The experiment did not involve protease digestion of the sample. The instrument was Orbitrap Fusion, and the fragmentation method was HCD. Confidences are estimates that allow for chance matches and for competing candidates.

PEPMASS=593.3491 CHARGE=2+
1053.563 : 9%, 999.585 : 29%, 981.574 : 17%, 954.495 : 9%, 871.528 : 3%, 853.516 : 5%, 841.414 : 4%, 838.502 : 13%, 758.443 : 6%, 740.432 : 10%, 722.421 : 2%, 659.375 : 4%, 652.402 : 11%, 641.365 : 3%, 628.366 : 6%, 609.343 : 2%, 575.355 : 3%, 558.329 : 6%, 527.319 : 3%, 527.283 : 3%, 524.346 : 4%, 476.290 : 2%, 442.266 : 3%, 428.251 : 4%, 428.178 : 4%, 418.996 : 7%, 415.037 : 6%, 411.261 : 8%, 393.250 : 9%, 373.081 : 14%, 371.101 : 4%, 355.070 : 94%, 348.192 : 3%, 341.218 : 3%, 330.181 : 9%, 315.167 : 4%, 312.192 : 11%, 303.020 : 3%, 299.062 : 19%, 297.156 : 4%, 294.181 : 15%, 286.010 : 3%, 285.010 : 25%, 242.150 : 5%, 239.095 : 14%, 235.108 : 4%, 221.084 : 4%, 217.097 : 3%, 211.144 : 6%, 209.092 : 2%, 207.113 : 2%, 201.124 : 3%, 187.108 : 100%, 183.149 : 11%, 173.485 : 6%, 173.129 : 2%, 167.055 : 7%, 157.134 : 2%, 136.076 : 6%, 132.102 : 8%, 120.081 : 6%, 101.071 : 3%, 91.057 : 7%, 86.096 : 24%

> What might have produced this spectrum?
FSIPITVLQPA
Assignment confidence: 99%

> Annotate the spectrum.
{"y2": 187.11, "y3": 315.17, "y4": 428.25, "y5": 527.32, "y6": 628.37, "y8": 838.50, "b2": 235.11, "b3": 348.19, "b5": 558.33, "b6": 659.38, "b7": 758.44, "b8": 871.53, "b9": 999.59, "y3-H2O": 297.16, "b2-H2O": 217.10, "b3-H2O": 330.18, "b6-H2O": 641.37, "b7-H2O": 740.43, "b8-H2O": 853.52, "b9-H2O": 981.57, "a2": 207.11, "int(SI-CO)": 173.13, "int(IP-CO)": 183.15, "int(SI)": 201.12, "int(IP)": 211.14, "int(LQ)": 242.15, "int(PIT-H2O)": 294.18, "int(PIT)": 312.19, "int(VLQ)": 341.22, "int(SIPI)": 411.26, "int(TVLQ)": 442.27, "int(PITVL)": 524.35, "int(PITVLQ)": 652.40, "imm(L/I)": 86.10, "imm(Q)": 101.07, "imm(F)": 120.08}

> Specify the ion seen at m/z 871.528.
m/z 871.528 represents b8, namely the first 8 residues (FSIPITVL), charge 1+.

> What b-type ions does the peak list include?
b2, b3, b5, b6, b7, b8 and b9.